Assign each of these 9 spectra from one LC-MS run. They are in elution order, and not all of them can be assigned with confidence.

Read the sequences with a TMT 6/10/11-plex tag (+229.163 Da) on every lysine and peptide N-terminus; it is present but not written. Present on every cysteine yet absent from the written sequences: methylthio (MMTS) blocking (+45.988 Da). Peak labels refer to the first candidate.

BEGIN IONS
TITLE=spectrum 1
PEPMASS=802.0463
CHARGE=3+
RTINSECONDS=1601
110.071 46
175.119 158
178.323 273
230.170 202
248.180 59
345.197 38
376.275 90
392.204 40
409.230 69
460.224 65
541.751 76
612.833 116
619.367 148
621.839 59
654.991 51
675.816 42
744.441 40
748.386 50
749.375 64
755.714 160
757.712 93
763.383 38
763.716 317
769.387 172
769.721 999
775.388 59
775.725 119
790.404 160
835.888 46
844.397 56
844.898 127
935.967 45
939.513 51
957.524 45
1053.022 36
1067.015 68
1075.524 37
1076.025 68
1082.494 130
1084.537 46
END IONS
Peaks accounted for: 175.12 y1 +R | 409.23 y3 +PH | 619.37 y5 +PL | 345.20 b1 +D | 460.22 b2 +D | 1082.49 b7 | 541.75 b7++ | 392.20 y3-NH3 | 939.51 y9-H3PO4 | 612.83 y11-H3PO4++ | 844.40 b13-H3PO4++ | 769.39 precursor-H3PO4+++ | 110.07 immonium H | 230.17 intact tag
Leading candidate: DDTSRYDERPGPS[Phospho]PLPHR
Certainty: fairly confident
Close rivals: none in contention

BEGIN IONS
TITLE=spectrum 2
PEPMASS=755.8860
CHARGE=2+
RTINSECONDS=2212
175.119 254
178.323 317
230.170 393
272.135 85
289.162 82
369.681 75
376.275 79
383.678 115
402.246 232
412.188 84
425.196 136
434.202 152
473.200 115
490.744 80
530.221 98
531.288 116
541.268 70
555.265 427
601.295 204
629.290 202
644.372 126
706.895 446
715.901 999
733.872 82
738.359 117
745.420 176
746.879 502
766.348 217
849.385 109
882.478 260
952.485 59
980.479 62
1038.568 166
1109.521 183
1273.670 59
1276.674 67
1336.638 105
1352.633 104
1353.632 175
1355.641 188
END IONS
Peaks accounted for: 175.12 y1 +R | 289.16 y2 +N | 402.25 y3 +I | 531.29 y4 +E | 644.37 y5 +L | 745.42 y6 +T | 882.48 y7 +H | 1038.57 y9 +GV | 473.20 b1 +Y[Phospho] | 530.22 b2 +G | 629.29 b3 +V | 766.35 b4 +H | 434.20 b5++ +T | 980.48 b6 +L | 490.74 b6++ | 1109.52 b7 +E | 555.27 b7++ | 1336.64 b9 +IN | 272.14 y2-NH3 | 849.39 b5-H2O | 425.20 b5-H2O++ | 601.30 a3 | 952.49 a6 | 706.90 precursor-H3PO4++ | 746.88 precursor-H2O++ | 230.17 intact tag
Leading candidate: Y[Phospho]GVHTLEINR
Certainty: confident
Close rivals: none in contention

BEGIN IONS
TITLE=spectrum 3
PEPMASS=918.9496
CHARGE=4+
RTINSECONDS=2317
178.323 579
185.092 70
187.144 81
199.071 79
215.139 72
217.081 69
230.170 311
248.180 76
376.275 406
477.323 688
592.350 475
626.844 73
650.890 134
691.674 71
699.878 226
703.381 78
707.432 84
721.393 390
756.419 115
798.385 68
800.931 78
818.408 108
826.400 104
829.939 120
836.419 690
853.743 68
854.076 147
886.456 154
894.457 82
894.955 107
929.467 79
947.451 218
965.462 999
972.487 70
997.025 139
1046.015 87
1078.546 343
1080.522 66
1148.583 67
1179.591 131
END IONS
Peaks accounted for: 376.28 y1 +K | 477.32 y2 +T | 592.35 y3 +D | 721.39 y4 +E | 836.42 y5 +D | 965.46 y6 +E | 1078.55 y7 +I | 1179.59 y8 +T | 699.88 b8++ | 756.42 b9++ +L | 829.94 b10++ +M[Oxidation] | 894.46 b11++ +E | 1046.02 b14++ +SSE | 798.39 b17+++ +STN | 703.38 y4-H2O | 818.41 y5-H2O | 947.45 y6-H2O | 626.84 b7-H2O++ | 650.89 b8-H3PO4++ | 707.43 b9-H3PO4++ | 929.47 b12-NH3++ | 972.49 b13-H2O++ | 997.03 b14-H3PO4++ | 1080.52 b15-H2O++ | 187.14 internal TI-CO | 199.07 internal ES-H2O | 215.14 internal TI | 217.08 internal ES | 230.17 intact tag | 894.96 b11++ isotope
Leading candidate: RKSSSS[Phospho]VQLM[Oxidation]ESSESTNTTIEDEDTK
Certainty: doubtful
Close rivals: RKSSS[Phospho]SVQLM[Oxidation]ESSESTNTTIEDEDTK - doubtful; RKSS[Phospho]SSVQLM[Oxidation]ESSESTNTTIEDEDTK - doubtful; RKS[Phospho]SSSVQLM[Oxidation]ESSESTNTTIEDEDTK - doubtful
The peaks do not settle the modification site.

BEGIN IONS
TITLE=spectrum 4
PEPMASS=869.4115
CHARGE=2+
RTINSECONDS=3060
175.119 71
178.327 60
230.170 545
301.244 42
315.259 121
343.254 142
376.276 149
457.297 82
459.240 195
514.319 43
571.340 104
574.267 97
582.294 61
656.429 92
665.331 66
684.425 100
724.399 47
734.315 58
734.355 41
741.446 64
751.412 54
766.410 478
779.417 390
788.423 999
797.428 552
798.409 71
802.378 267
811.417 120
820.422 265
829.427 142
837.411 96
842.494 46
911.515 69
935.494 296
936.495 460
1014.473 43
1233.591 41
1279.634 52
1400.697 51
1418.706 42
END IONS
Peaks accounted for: 376.28 y1 +K | 582.29 y3 +GC | 343.25 b1 +L | 457.30 b2 +N | 514.32 b3 +G | 571.34 b4 +G | 684.43 b5 +L | 741.45 b6 +G | 842.49 b7 +T | 665.33 y4-CH4SO | 911.52 b8-H3PO4 | 315.26 a1 | 656.43 a5 | 820.42 precursor-H3PO4++ | 837.41 precursor-CH4SO++ | 230.17 intact tag
Leading candidate: LNGGLGTS[Phospho]M[Oxidation]GCK
Certainty: fairly confident
Close rivals: none in contention

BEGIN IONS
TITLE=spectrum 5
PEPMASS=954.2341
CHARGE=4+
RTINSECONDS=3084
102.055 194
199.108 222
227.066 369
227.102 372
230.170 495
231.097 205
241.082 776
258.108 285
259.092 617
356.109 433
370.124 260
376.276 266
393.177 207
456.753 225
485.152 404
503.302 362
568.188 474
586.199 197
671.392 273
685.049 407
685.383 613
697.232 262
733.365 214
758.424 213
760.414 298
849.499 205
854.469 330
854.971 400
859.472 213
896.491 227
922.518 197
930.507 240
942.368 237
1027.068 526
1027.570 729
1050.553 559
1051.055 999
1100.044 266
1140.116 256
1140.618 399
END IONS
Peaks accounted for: 376.28 y1 +K | 922.52 y6 | 854.47 y11++ | 733.37 y15+++ | 503.30 b3 +ATT | 671.39 b5 +PA | 758.42 b6 +S | 859.47 b7 +T | 930.51 b8 +A | 1050.55 y15-H3PO4++ | 102.06 immonium E | 230.17 intact tag | 854.97 y11++ isotope | 1051.06 y15-H3PO4++ isotope
Leading candidate: ATTPASTANSDVSAIPPDT[Phospho]PSKEDNEGFVK
Certainty: leaning
Close rivals: ATTPASTANS[Phospho]DVSAIPPDTPSKEDNEGFVK - doubtful
The peaks do not settle the modification site.

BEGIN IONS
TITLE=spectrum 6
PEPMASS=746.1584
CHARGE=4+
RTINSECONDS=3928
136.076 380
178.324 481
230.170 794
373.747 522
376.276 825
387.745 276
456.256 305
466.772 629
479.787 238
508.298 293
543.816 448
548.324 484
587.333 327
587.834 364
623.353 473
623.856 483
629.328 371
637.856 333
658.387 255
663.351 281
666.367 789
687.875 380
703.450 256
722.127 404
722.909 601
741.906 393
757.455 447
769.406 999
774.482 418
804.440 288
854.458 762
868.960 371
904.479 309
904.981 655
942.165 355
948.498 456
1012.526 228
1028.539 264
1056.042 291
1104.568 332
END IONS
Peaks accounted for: 376.28 y1 +K | 548.32 y3 +GD | 663.35 y4 +D | 466.77 y6++ +LR | 587.83 y8++ +LE | 623.35 y9++ +A | 687.88 y10++ +E | 769.41 y11++ +Y | 854.46 y13++ +GI | 904.98 y14++ +T | 948.50 y15++ +S | 1012.53 y17++ +GA | 1056.04 y18++ +S | 1104.57 y19++ +P | 774.48 b5 | 387.75 b5++ | 479.79 b7++ +PS | 508.30 b8++ +G | 543.82 b9++ +A | 587.33 b10++ +S | 637.86 b11++ +T | 666.37 b12++ +G | 722.91 b13++ +I | 804.44 b14++ +Y | 868.96 b15++ +E | 904.48 b16++ +A | 658.39 b4-NH3 | 757.46 b5-NH3 | 741.91 precursor-NH3++++ | 136.08 immonium Y | 230.17 intact tag | 623.86 y9++ isotope
Leading candidate: FRAAVPSGASTGIYEALELRDGDK
Certainty: confident
Close rivals: none in contention

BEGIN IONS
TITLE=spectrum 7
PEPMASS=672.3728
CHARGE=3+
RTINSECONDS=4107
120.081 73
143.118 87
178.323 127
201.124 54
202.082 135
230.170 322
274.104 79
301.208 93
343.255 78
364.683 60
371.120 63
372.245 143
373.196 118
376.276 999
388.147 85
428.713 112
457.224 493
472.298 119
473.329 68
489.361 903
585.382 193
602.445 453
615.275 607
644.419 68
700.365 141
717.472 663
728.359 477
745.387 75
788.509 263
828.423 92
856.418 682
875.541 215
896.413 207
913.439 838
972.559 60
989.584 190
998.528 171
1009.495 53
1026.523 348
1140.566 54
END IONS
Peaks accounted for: 376.28 y1 +K | 489.36 y2 +L | 602.45 y3 +L | 717.47 y4 +D | 788.51 y5 +A | 875.54 y6 +S | 989.58 y7 +N | 301.21 b1 +A | 372.25 b2 +A | 615.28 b3 +Y[Phospho] | 728.36 b4 +L | 856.42 b5 +Q | 913.44 b6 +G | 1026.52 b7 +L | 1140.57 b8 +N | 972.56 y7-NH3 | 896.41 b6-NH3 | 1009.50 b7-NH3 | 700.37 a4 | 828.42 a5 | 998.53 a7 | 202.08 internal NS | 274.10 internal SAD | 388.15 internal NSAD | 230.17 intact tag
Leading candidate: AAY[Phospho]LQGLNSADLLK
Certainty: confident
Close rivals: none in contention

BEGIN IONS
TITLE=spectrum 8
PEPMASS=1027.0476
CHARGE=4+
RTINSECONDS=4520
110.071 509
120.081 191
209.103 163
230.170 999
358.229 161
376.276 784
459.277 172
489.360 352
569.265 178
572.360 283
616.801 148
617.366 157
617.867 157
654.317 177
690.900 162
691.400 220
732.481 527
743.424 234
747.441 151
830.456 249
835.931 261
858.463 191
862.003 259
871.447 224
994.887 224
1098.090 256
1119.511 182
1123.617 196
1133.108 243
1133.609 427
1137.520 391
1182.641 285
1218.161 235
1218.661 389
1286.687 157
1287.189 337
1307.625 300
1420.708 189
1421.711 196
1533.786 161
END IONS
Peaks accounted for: 376.28 y1 +K | 489.36 y2 +L | 732.48 y5 +GSV | 1123.62 y8 +FED | 862.00 y11++ +KLE | 1133.11 y16++ | 1182.64 y17++ +V | 1218.16 y18++ +A | 1286.69 y19++ +H | 358.23 b1 +Q | 459.28 b2 +T | 572.36 b3 +I | 743.42 b5 +GN | 830.46 b6 +S | 1137.52 b9 +CGT | 1307.63 b11 +IG | 1420.71 b12 +L | 1533.79 b13 +I | 835.93 b14++ +H | 871.45 b15++ +A | 1119.51 b9-H2O | 209.10 internal HA | 110.07 immonium H | 120.08 immonium F | 230.17 intact tag | 1133.61 y16++ isotope | 1218.66 y18++ isotope | 1287.19 y19++ isotope | 1421.71 b12 isotope
Leading candidate: QTIGNSCGTIGLIHAVANNQDKLEFEDGSVLK
Certainty: confident
Close rivals: none in contention

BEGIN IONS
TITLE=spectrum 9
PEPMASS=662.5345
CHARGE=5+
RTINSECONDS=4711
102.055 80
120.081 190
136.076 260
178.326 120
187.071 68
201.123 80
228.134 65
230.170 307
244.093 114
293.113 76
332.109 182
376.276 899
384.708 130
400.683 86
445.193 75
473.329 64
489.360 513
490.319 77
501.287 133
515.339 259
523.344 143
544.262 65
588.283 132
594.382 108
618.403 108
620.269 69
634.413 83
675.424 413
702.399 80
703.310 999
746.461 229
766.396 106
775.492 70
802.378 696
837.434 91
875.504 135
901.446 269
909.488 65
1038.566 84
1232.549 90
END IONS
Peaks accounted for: 376.28 y1 +K | 489.36 y2 +L | 618.40 y3 +E | 675.42 y4 +G | 746.46 y5 +A | 875.50 y6 +E | 1038.57 y7 +Y | 588.28 b3 +END | 703.31 b4 +D | 802.38 b5 +V | 901.45 b6 +V | 1232.55 b9 +SED | 187.07 internal GE | 228.13 internal VQ | 244.09 internal QD | 293.11 internal YE | 332.11 internal SED | 445.19 internal SEDL | 102.06 immonium E | 136.08 immonium Y | 230.17 intact tag
Leading candidate: ENDDVVSEDLVQQDVQDLYEAGELK
Certainty: confident
Close rivals: none in contention

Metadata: Biological source: Mus musculus. Recorded for this sample: strain: C57BL/6J; material: quadriceps muscle; extract: TiO2 phosphopeptide enrichment (acetyl-lysine flow-through); sex: male; mixed groups: young, aged, aged + Corylin, pooled reference. Digestion protease: trypsin. Acquisition was done on Orbitrap Fusion Lumos.